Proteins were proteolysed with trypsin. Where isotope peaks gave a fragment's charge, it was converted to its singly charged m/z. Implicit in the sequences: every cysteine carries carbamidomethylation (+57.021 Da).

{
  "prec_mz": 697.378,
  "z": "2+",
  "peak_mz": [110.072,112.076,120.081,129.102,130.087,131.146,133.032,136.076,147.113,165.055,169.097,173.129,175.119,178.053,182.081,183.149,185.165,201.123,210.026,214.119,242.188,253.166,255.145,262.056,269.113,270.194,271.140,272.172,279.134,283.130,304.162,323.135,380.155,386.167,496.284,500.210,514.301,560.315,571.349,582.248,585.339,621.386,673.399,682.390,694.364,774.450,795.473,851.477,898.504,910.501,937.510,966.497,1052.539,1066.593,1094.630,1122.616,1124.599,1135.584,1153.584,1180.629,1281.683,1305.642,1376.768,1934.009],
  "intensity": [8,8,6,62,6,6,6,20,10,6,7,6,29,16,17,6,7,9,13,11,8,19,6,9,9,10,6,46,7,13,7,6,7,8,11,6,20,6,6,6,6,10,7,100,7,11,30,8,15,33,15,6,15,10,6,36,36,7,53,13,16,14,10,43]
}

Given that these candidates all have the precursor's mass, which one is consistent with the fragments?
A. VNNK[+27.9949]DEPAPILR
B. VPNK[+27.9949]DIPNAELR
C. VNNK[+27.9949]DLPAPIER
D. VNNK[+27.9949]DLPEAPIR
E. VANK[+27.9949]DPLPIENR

Answer: C (VNNK[+27.9949]DLPAPIER). b and y ions with a match: 6 for A, 1 for B, 10 for C, 8 for D and 1 for E.

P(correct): 90%
What each peak is: y1 (175.12) | b2 (214.12) | y2 (304.16) | int. NK[+27.9949]D (386.17) | y4-H2O (496.28) | int. NNK[+27.9949]D (500.21) | y4 (514.30) | b5-NH3 (582.25) | y5 (585.34) | y6 (682.39) | y7 (795.47) | y8 (910.50) | y9 (1066.59) | y10 (1180.63)